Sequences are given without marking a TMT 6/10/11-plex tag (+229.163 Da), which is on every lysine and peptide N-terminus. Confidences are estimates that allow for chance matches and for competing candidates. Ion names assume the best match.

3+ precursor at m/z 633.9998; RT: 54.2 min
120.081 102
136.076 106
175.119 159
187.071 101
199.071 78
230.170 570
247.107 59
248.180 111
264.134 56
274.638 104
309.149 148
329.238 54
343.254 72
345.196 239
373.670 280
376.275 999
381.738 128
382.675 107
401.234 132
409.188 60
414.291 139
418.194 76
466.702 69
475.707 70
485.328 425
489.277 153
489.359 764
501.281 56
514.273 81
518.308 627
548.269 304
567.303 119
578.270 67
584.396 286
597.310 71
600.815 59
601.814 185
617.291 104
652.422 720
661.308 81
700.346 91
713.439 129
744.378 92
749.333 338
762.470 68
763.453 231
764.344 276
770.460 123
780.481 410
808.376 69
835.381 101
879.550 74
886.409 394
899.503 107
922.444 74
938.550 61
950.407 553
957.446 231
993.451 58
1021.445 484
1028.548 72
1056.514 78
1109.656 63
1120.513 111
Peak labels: 376.275: y1 +K, 489.359: y2 +I, 652.422: y3 +Y, 780.481: y4 +Q, 879.550: y5 +V, 401.234: b2 +GN, 548.269: b3 +M(ox), 764.344: b5 +SE, 835.381: b6 +A, 950.407: b7 +D, 1021.445: b8 +A, 1120.513: b9 +V, 762.470: y4-H2O, 763.453: y4-NH3, 617.291: b4-H2O, 700.346: b5-CH4SO, 886.409: b7-CH4SO, 957.446: b8-CH4SO, 1056.514: b9-CH4SO, 993.451: a8, 187.071: int. AD, 136.076: imm Y, 230.170: whole tag
Top hit: GNM(ox)SEADAVQYIK (prob. 99%)
Mods: oxidation on M3
Monoisotopic mass: 1898.9814 Da
Error: -2.0 ppm
Explained intensity: 56%
Cleavages seen: 10 of 12
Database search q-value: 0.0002
Neutral mass: 1898.978 Da
Residues whose order the peaks leave open: G1-N2, S4-E5
Probable second peptide in the scan: IAAVEGEEFM(ox)QQM(ox)R (3+, m/z 633.97): 175.119: y1, 414.291: b2, 485.328: b3, 578.270: y4, 584.396: b4, 713.439: b5, 770.460: b6, 899.503: b7, 1028.548: b8

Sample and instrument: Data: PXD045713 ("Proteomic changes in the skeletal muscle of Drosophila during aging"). Taxonomy: Drosophila melanogaster. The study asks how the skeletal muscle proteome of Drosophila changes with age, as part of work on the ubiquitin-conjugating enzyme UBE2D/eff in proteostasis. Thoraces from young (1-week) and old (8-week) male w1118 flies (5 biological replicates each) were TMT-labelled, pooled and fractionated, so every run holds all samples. Experimental condition: run type: fraction series; strain: w1118; material: thorax (skeletal muscle), male; mixed conditions: age 1 week and 8 weeks; fraction: 9. The digest was prepared with trypsin. Instrument: Orbitrap Fusion; fragmentation: HCD.